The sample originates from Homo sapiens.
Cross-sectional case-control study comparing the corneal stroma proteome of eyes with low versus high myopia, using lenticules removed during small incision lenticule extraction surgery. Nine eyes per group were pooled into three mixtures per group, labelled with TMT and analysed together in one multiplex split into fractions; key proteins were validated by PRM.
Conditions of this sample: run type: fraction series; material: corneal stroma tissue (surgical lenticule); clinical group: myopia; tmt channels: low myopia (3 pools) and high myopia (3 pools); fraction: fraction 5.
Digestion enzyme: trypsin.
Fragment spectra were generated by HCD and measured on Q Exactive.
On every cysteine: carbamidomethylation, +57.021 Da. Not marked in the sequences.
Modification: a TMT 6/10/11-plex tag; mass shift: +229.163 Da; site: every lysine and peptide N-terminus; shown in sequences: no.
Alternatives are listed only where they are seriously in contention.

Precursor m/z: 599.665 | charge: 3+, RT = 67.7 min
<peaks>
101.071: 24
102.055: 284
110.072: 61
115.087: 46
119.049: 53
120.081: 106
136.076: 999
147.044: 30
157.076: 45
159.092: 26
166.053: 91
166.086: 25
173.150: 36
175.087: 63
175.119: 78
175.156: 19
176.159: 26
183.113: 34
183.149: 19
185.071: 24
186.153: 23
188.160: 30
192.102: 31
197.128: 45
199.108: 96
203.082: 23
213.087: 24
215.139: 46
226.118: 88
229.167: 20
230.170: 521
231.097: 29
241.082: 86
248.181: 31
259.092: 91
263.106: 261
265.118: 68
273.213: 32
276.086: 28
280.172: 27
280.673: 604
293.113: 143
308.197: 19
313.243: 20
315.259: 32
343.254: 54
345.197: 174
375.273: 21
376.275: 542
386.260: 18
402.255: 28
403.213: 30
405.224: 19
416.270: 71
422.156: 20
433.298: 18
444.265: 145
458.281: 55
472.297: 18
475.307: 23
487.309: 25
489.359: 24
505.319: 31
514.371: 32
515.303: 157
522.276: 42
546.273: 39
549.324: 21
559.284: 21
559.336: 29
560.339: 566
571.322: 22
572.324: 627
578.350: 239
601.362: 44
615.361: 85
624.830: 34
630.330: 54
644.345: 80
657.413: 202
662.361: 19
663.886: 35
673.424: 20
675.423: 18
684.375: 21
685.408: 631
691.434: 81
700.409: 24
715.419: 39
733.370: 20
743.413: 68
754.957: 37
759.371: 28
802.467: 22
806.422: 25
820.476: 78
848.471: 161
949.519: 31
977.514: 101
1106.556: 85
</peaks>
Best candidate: DVAGLYEEIW(+15.99)K (90%)
Mods: oxidation on W10
Elemental formula: C78[13C]8H131N15[15N]2O24
Calculated mass: 1795.9762 Da
Intensity explained: 64%
Residues the ladder does not order: none
Labelled peaks: imm E = 102.055 | imm Y = 136.076 | imm W = 159.092 | intact tag = 230.170 | internal EE-CO = 231.097 | internal EE-H2O = 241.082 | internal EE = 259.092 | internal YE-CO = 265.118 | internal YE = 293.113 | b1+ = 345.197 | y1+ = 376.275 | a2+ = 416.270 | internal YEE = 422.156 | b2+ = 444.265 | a3+ = 487.309 | b3+ = 515.303 | y2-H2O+ = 560.339 | b4+ = 572.324 | y2+ = 578.350 | a5+ = 657.413 | y3-H2O+ = 673.424 | b5+ = 685.408 | y3+ = 691.434 | y4-H2O+ = 802.467 | y4+ = 820.476 | b6+ = 848.471 | y5+ = 949.519 | b7+ = 977.514 | b8+ = 1106.556